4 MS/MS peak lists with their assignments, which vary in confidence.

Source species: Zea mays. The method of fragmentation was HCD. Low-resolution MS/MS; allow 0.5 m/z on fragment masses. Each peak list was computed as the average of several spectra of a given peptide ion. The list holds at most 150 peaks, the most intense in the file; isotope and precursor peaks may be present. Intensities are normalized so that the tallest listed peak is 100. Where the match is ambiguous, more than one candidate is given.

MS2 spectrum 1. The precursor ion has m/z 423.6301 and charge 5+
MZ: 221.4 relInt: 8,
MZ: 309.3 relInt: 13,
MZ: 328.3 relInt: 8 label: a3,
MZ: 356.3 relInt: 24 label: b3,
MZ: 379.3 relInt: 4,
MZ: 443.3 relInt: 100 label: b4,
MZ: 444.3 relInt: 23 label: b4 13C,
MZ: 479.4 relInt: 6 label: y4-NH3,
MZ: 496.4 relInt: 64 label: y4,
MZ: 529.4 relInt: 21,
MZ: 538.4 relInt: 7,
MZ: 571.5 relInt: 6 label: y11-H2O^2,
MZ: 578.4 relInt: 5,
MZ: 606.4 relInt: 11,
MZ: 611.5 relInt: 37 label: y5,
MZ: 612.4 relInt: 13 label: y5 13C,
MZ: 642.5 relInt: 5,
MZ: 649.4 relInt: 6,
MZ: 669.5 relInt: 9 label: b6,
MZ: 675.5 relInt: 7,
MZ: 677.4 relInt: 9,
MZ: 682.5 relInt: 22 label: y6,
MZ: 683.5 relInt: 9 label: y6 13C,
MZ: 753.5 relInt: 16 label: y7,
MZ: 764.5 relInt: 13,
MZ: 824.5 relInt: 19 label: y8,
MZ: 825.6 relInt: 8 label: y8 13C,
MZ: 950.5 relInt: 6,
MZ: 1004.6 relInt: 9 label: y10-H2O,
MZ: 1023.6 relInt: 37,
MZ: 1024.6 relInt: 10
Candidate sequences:
- RAQSLLSAGAHPTAAADALHR (90%)

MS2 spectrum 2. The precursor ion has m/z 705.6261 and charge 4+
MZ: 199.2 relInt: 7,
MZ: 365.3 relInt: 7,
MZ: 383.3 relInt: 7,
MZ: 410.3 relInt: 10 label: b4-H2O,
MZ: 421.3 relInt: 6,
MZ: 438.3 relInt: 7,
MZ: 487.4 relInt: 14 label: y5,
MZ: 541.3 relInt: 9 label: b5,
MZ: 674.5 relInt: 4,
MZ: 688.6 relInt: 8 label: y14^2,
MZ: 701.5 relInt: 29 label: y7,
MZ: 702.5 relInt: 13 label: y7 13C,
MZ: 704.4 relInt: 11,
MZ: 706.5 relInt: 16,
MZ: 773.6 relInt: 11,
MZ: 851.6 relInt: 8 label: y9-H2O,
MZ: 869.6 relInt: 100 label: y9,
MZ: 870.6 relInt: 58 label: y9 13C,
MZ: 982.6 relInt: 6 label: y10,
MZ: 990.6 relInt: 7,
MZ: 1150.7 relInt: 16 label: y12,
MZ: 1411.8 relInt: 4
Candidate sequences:
- PNESLYEQKPEEPKPAIPALTAPTAK (90%)

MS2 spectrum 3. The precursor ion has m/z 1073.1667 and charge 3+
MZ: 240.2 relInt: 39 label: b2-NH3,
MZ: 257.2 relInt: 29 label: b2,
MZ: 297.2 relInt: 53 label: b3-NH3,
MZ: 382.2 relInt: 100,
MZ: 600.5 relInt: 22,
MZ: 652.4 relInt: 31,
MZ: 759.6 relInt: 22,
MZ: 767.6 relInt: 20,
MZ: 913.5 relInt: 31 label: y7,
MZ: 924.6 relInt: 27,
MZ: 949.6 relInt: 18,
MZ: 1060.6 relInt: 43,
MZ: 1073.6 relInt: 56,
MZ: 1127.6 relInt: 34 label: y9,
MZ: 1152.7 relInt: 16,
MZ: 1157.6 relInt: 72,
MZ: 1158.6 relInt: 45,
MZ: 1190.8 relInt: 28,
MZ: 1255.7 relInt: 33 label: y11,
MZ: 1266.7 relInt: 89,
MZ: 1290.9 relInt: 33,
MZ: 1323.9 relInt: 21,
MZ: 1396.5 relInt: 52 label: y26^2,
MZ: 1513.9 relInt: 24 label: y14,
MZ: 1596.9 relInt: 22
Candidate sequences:
- QQGIFISSSGDQTHAM(+15.99)SGNGALTFDIEYAR (60%)

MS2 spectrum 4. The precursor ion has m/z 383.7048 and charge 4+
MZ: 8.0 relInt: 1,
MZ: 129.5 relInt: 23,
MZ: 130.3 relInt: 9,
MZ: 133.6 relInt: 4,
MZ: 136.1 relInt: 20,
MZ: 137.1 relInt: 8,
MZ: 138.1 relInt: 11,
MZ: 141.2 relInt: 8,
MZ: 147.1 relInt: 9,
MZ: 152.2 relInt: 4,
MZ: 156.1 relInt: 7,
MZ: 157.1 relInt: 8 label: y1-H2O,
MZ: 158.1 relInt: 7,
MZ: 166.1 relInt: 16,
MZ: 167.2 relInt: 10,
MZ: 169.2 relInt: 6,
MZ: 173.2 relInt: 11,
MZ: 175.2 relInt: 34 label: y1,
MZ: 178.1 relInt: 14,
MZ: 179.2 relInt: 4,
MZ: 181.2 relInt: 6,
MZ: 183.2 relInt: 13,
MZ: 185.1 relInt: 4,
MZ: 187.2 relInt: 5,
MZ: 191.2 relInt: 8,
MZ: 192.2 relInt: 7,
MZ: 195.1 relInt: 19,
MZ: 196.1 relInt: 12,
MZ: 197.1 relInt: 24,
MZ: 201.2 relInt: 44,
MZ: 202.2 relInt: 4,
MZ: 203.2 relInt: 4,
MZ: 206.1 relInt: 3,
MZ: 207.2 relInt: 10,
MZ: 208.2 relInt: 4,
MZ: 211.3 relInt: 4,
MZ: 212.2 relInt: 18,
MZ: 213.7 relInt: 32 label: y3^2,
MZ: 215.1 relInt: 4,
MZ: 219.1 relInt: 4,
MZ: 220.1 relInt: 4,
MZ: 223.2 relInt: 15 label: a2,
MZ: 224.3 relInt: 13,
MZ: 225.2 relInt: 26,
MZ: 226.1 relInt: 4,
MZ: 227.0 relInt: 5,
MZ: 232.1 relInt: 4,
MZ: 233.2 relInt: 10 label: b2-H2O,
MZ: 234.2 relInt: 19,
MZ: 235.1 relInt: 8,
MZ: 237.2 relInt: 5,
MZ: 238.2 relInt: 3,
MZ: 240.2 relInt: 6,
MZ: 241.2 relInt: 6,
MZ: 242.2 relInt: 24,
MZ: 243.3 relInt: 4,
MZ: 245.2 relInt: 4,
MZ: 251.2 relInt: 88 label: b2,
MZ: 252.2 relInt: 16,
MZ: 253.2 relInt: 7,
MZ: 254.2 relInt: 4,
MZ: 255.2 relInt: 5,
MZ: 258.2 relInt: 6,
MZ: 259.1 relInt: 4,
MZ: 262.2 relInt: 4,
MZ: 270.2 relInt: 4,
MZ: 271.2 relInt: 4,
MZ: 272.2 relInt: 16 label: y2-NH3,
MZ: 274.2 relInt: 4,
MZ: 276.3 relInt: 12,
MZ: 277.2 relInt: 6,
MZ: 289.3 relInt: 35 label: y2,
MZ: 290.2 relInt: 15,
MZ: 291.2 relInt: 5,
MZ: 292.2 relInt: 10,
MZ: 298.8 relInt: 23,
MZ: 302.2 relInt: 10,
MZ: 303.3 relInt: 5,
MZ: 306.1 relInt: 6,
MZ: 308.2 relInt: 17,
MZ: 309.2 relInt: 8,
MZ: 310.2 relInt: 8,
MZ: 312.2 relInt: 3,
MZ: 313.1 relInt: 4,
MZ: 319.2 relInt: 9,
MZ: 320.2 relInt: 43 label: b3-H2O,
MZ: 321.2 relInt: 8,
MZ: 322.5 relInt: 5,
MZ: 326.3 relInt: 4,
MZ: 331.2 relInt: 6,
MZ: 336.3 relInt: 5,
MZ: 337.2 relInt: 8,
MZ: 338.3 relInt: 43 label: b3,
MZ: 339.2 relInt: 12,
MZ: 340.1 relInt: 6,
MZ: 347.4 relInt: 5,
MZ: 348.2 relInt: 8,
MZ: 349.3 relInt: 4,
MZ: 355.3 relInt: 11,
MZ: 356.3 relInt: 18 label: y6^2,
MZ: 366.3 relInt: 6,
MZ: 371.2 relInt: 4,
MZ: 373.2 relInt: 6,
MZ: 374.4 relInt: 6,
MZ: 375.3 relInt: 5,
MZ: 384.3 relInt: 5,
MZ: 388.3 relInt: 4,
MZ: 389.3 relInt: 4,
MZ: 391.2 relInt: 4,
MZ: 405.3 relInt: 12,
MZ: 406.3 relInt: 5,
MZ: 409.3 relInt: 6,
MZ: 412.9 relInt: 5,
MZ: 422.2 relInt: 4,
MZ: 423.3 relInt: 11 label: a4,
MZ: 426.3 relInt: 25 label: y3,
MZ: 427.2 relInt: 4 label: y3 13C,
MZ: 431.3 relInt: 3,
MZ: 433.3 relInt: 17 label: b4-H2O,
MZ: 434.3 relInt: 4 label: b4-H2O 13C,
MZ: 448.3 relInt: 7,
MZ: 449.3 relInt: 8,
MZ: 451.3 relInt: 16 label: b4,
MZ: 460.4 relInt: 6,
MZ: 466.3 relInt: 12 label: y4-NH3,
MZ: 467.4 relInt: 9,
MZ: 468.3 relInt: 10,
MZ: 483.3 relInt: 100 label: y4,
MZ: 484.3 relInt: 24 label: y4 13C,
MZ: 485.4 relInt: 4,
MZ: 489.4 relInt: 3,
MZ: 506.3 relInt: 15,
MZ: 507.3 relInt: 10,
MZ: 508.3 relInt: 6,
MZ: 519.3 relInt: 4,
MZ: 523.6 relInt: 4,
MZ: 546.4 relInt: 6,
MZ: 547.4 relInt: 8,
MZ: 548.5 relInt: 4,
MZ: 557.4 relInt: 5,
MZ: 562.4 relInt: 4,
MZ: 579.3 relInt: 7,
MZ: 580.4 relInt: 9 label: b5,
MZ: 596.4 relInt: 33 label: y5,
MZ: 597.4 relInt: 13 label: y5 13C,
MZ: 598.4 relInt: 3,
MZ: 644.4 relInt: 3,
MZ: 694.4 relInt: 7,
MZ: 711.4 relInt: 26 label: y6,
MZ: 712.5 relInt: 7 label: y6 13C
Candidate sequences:
- LHSIEQLDLGHNR (99%)